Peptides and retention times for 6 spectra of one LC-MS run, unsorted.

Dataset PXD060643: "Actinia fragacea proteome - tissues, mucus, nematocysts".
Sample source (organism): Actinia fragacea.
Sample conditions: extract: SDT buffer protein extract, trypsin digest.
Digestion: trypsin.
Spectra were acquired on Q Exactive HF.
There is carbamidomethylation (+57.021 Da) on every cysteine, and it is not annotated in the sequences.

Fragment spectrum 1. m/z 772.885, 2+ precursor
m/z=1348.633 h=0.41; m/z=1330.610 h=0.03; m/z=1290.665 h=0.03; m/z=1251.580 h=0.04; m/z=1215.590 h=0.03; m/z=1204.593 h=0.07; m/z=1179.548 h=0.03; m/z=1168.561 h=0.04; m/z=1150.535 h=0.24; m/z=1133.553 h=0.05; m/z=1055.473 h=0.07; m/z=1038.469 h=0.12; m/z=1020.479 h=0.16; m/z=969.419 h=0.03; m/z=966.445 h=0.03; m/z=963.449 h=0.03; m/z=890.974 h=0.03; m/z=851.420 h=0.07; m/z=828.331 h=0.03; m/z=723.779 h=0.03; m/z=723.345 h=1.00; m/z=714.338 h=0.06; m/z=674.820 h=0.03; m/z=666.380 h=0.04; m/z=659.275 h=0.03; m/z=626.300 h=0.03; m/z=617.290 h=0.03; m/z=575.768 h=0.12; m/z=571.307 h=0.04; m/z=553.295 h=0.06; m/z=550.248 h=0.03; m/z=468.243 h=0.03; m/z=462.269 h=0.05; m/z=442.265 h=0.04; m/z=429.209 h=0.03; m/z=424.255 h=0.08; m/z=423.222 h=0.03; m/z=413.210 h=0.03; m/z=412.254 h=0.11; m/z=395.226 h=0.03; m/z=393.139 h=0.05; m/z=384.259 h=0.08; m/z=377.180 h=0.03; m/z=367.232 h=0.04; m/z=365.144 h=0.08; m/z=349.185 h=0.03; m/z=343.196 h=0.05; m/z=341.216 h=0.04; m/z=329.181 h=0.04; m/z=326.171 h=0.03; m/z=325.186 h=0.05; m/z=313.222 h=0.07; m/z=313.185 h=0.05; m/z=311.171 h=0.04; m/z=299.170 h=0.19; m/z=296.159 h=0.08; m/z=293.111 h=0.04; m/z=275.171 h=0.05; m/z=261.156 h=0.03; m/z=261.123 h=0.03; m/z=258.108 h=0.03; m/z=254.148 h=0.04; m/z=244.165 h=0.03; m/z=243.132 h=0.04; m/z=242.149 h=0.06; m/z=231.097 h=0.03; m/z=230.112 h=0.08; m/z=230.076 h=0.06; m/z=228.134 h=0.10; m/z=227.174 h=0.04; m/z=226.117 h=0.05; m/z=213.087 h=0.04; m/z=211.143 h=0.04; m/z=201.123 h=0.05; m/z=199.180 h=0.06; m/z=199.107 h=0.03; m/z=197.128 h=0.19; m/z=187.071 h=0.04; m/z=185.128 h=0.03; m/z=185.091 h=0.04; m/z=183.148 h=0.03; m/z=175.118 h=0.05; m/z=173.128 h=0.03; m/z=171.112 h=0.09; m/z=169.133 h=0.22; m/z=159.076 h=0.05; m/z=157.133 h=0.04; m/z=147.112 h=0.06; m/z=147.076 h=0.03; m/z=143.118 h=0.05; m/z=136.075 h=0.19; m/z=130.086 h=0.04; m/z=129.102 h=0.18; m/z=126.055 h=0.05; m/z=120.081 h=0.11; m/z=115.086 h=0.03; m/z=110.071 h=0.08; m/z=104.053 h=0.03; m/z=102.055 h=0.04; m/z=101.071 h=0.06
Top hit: VPPTPSDSEEAIFR (near certain)
Peak labels: 723.345 is y13++; 1348.633 is y12; 1150.535 is y10; 169.133 is a2; 197.128 is b2; 575.768 is y10++; 120.081 is F immonium; 296.159 is internal PPT; 851.420 is y7; 714.338 is y13-H2O++; 175.118 is y1; 1251.580 is y11; 102.055 is E immonium; 367.232 is a4; 1330.610 is y12-H2O; 966.445 is y8; 626.300 is y11++; 617.290 is y11-H2O++; 674.820 is y12++; 395.226 is b4
Retention time: 43.5 min

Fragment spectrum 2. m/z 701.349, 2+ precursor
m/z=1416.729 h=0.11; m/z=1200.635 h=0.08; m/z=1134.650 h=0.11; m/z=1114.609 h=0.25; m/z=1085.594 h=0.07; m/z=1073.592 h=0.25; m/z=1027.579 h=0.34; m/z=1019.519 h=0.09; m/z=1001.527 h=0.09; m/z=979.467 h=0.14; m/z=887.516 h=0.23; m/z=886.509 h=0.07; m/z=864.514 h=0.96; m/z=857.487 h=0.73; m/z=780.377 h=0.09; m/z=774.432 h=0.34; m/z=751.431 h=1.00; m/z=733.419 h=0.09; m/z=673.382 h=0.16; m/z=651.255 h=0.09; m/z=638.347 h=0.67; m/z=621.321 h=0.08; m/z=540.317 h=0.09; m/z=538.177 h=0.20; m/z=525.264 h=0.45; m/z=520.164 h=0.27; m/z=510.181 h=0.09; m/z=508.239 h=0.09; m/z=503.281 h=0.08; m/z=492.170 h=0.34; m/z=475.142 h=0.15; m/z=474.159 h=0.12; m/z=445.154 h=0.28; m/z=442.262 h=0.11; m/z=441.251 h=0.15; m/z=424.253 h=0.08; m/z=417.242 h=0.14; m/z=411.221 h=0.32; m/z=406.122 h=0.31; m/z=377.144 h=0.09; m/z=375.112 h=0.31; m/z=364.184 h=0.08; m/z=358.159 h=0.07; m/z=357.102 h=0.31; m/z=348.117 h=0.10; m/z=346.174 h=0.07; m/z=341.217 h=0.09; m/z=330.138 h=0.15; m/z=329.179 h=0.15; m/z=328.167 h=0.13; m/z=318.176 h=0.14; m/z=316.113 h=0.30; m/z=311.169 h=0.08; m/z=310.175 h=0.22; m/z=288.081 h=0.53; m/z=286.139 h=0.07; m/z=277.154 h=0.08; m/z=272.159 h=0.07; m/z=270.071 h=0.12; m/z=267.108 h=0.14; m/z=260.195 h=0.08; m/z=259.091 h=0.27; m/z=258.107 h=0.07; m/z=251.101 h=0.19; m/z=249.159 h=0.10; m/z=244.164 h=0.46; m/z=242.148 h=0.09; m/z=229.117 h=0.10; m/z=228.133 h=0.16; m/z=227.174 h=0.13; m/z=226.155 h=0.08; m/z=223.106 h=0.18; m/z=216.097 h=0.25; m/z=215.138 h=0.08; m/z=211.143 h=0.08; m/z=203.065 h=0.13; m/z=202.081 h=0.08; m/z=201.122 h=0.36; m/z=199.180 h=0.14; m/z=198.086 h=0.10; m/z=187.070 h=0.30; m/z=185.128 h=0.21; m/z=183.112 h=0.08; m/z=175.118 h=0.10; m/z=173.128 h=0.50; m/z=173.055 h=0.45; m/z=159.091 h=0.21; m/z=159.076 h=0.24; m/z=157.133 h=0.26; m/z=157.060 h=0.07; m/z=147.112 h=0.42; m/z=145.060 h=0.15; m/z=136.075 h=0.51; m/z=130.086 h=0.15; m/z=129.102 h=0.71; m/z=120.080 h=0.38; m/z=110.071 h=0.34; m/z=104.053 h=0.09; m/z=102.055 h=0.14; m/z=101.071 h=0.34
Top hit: DGDSYIILNTYK (near certain)
Peak labels: 751.431 is y6; 864.514 is y7; 129.102 is y1-H2O; 638.347 is y5; 288.081 is b3; 136.075 is Y immonium; 525.264 is y4; 173.055 is b2; 147.112 is y1; 1027.579 is y8; 411.221 is y3; 357.102 is b4-H2O; 375.112 is b4; 520.164 is b5-H2O; 1114.609 is y9; 310.175 is y2; 538.177 is b5; 130.086 is y1-NH3; 145.060 is a2; 329.179 is internal LNT; 270.071 is b3-H2O; 442.262 is internal ILNT; 341.217 is internal ILN; 510.181 is a5; 651.255 is b6; 508.239 is y4-NH3; 733.419 is y6-H2O; 364.184 is internal SYI; 621.321 is y5-NH3; 311.169 is internal LNT-H2O; 346.174 is internal SYI-H2O
Retention time: 53.2 min

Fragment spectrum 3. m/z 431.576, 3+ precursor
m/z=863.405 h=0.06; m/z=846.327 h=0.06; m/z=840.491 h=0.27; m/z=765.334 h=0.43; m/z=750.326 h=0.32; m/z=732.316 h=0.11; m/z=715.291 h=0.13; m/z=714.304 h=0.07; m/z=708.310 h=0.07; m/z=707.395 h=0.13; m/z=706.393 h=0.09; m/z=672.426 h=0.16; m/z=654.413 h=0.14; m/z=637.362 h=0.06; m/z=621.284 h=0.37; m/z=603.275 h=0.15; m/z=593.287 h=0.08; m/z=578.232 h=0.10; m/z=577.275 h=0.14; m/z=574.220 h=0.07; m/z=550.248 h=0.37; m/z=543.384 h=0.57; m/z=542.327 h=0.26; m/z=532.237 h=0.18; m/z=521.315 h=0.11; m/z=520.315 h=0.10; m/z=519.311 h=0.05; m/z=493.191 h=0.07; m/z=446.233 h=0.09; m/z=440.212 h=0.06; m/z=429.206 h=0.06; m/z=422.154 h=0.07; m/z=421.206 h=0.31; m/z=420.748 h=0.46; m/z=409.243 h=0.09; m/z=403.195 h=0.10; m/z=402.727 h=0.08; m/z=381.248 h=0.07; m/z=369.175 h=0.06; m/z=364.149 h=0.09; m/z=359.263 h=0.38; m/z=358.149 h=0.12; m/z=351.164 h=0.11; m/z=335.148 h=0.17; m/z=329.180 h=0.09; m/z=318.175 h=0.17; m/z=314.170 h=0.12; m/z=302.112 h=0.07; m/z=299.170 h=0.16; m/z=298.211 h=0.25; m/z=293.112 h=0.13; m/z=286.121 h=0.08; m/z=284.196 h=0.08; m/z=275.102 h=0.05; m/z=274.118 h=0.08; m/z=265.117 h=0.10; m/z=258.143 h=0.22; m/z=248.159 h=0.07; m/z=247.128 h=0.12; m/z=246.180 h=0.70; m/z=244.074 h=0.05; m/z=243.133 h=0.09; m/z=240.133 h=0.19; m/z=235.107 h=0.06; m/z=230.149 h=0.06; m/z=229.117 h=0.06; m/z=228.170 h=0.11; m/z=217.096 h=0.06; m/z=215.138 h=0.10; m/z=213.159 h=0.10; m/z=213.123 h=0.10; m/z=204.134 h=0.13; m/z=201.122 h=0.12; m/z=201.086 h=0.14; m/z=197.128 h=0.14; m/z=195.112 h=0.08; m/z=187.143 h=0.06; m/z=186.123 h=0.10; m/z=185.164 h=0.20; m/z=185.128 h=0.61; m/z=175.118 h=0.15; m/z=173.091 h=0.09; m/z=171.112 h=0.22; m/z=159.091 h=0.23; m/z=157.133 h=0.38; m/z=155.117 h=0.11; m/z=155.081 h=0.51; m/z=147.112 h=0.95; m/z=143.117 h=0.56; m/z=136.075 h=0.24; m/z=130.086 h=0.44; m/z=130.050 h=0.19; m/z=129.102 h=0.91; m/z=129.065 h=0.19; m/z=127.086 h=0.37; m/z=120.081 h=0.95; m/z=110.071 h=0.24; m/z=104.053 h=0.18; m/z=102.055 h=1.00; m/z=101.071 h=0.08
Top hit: KEYEAELALVK (near certain)
Peak labels: 102.055 is E immonium; 147.112 is y1; 129.102 is y1-H2O; 246.180 is y2; 543.384 is y5; 130.086 is y1-NH3; 359.263 is y3; 621.284 is b5; 550.248 is b4; 750.326 is b6; 421.206 is b3; 298.211 is internal LAL; 136.075 is Y immonium; 258.143 is b2; 240.133 is b2-H2O; 532.237 is b4-H2O; 672.426 is y6; 603.275 is b5-H2O; 654.413 is y6-H2O; 314.170 is internal AEL; 228.170 is y2-H2O; 732.316 is b6-H2O; 403.195 is b3-H2O; 364.149 is internal YEA; 593.287 is a5; 284.196 is internal ALV; 422.154 is internal EYE; 493.191 is internal EYEA; 230.149 is a2; 863.405 is b7
Retention time: 33.3 min

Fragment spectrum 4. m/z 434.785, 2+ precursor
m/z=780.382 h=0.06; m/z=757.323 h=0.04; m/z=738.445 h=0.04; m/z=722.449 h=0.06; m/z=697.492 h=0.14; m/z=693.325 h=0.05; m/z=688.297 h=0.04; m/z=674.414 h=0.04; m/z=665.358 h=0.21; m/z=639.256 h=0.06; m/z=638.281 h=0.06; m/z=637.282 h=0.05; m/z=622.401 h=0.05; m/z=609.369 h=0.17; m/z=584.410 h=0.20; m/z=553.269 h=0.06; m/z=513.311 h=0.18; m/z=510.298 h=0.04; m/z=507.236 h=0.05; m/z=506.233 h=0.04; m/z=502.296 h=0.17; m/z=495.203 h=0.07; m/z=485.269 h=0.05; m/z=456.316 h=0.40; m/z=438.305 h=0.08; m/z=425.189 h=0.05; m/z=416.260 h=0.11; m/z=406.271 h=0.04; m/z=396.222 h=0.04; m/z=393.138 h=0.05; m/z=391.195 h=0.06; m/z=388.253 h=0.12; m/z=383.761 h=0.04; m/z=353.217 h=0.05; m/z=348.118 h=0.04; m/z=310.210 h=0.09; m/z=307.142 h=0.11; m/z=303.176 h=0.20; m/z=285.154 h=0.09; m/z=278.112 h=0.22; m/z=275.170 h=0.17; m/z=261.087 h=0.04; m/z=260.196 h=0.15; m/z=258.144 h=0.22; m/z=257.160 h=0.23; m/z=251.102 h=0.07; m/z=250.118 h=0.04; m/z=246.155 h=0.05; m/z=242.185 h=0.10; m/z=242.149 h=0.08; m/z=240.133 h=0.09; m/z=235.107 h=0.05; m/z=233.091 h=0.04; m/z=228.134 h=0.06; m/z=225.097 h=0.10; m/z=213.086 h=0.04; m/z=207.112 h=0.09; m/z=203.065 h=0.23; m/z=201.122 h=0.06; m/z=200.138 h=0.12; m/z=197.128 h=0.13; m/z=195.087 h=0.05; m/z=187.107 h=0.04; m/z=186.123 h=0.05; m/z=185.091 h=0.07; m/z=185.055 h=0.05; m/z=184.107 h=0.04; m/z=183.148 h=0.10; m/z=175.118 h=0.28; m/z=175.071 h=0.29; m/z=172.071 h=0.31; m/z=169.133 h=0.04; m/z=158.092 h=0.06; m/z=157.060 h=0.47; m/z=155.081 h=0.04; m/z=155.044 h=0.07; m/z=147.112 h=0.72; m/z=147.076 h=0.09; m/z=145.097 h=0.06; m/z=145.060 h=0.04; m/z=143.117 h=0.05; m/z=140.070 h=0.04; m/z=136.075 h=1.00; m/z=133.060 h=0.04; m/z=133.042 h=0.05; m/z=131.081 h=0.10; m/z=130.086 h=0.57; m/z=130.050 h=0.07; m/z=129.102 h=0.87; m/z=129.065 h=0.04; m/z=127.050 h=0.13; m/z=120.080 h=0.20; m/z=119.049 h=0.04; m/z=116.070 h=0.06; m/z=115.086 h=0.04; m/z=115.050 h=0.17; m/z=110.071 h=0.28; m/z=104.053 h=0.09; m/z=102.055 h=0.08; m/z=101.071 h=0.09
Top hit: GNLKPVIK (near certain)
Peak labels: 129.102 is y1-H2O; 147.112 is y1; 130.086 is y1-NH3; 456.316 is y4; 172.071 is b2; 257.160 is a3; 584.410 is y5; 609.369 is b6; 260.196 is y2; 697.492 is y6; 242.185 is y2-H2O; 310.210 is internal PVI; 285.154 is b3; 438.305 is y4-H2O; 155.044 is b2-NH3; 722.449 is b7; 353.217 is b7-NH3++; 396.222 is b4-NH3; 406.271 is y7++; 510.298 is b5
Retention time: 13.1 min

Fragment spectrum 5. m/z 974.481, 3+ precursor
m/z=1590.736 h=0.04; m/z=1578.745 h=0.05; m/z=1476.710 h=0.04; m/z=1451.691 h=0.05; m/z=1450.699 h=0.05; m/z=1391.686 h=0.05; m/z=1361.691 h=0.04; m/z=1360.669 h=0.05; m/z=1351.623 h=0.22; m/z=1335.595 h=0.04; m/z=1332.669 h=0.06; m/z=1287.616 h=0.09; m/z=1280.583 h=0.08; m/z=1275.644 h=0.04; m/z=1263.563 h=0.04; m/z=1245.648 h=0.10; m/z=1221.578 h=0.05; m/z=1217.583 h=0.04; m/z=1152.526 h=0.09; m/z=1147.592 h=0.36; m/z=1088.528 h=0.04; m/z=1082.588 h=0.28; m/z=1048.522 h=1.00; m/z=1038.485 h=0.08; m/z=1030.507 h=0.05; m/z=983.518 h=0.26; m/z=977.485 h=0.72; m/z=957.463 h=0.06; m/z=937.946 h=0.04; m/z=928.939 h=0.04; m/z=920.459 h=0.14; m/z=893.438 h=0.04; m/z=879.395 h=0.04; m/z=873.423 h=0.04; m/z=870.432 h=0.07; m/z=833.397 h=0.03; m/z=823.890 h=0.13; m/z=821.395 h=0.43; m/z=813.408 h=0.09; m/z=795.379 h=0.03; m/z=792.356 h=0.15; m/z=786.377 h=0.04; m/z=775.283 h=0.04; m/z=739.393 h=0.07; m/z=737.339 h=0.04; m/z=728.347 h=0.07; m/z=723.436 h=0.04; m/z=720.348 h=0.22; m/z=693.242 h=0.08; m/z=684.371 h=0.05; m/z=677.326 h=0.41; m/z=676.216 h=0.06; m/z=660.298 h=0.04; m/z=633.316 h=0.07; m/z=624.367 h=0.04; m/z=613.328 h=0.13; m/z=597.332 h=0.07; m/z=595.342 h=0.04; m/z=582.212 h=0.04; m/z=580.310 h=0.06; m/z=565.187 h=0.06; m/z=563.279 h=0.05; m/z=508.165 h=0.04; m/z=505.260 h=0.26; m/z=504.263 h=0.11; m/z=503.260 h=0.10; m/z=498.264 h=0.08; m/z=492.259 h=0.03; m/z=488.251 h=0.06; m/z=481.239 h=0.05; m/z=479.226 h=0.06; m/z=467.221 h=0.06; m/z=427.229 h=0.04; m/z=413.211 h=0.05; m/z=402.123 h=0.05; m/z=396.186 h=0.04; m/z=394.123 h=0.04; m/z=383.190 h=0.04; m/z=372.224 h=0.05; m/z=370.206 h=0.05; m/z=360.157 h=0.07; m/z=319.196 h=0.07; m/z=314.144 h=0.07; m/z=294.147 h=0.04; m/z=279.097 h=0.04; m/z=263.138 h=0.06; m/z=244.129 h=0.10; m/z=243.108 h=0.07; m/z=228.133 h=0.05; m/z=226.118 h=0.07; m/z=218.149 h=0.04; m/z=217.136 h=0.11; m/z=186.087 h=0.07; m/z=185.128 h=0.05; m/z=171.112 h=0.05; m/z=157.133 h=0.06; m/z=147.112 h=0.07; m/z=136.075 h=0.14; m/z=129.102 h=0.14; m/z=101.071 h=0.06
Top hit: MLDKPVEGIVYDDNGQVAGVTSQGETAK (near certain)
Peak labels: 1048.522 is y11; 977.485 is y10; 821.395 is y8; 1147.592 is y12; 1082.588 is b10; 505.260 is y5; 983.518 is b9; 720.348 is y7; 920.459 is y9; 129.102 is y1-H2O; 136.075 is Y immonium; 823.890 is b15++; 217.136 is a2; 244.129 is y5-H2O++; 1245.648 is b11; 813.408 is b7; 633.316 is y6; 186.087 is internal GQ; 147.112 is y1; 319.196 is y3; 870.432 is b8; 360.157 is b3; 1332.669 is y14; 263.138 is internal VY; 101.071 is Q immonium; 488.251 is b4; 1360.669 is b12; 1030.507 is y11-H2O; 171.112 is internal GI; 402.123 is internal DDNG; 228.133 is internal QV; 684.371 is b6; 394.123 is internal YDD; 928.939 is b17-NH3++; 1275.644 is y13; 218.149 is y2; 508.165 is internal YDDN; 279.097 is internal YD; 786.377 is b14-H2O++; 383.190 is internal PVEG; 1217.583 is y24++; 595.342 is internal PVEGIV; 879.395 is b16-NH3++; 492.259 is b9++; 795.379 is b14++
Retention time: 47.1 min

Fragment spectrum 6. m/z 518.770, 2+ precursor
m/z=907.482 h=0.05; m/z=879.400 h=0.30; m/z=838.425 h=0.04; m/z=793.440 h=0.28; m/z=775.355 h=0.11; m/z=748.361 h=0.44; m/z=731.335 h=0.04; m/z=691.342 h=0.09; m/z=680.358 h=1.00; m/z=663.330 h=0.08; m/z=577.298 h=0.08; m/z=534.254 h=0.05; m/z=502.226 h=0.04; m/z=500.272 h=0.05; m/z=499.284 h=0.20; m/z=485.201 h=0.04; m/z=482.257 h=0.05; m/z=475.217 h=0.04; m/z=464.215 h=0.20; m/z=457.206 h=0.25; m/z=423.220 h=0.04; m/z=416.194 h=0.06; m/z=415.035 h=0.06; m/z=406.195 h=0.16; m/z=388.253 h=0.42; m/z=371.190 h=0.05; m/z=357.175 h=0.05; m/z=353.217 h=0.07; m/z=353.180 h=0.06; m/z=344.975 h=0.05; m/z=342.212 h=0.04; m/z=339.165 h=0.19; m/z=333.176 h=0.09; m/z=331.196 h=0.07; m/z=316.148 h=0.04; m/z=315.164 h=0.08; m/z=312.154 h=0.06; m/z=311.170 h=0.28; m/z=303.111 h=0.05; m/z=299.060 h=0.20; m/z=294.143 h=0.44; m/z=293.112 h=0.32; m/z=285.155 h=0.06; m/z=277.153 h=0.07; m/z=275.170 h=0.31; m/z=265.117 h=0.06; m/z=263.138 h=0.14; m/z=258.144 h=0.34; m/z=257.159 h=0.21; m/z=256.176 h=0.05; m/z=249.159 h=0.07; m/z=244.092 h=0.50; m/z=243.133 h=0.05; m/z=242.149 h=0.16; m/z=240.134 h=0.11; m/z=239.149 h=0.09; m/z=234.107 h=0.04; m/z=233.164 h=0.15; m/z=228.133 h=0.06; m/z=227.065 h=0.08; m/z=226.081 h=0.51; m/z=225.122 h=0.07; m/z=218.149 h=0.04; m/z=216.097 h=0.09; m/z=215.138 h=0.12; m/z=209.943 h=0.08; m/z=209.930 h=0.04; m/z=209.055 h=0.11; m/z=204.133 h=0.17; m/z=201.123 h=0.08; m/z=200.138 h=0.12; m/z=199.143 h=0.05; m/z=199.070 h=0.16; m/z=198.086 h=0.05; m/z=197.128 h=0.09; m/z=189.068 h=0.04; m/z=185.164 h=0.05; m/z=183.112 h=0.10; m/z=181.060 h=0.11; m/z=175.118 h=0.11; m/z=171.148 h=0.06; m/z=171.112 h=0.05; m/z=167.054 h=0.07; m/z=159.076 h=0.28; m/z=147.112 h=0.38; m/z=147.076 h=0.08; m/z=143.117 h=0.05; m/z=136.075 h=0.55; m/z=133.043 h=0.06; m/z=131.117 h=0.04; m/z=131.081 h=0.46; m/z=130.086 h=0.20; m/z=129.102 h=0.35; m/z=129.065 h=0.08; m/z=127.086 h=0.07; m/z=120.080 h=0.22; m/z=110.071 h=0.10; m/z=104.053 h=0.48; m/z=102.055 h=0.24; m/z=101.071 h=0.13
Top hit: ENIYELQK (near certain)
Peak labels: 680.358 is y5; 136.075 is Y immonium; 226.081 is b2-H2O; 244.092 is b2; 388.253 is y3; 147.112 is y1; 129.102 is y1-H2O; 258.144 is y2-NH3; 275.170 is y2; 793.440 is y6; 102.055 is a1; 257.159 is y2-H2O; 499.284 is y4-H2O; 130.086 is y1-NH3; 339.165 is b3-H2O; 406.195 is internal IYE; 101.071 is Q immonium; 216.097 is a2; 227.065 is b2-NH3; 663.330 is y5-NH3; 353.180 is internal ELQ-H2O; 534.254 is internal YELQ; 357.175 is b3; 500.272 is y4-NH3; 907.482 is y7; 371.190 is internal ELQ; 502.226 is b4-H2O
Retention time: 27.8 min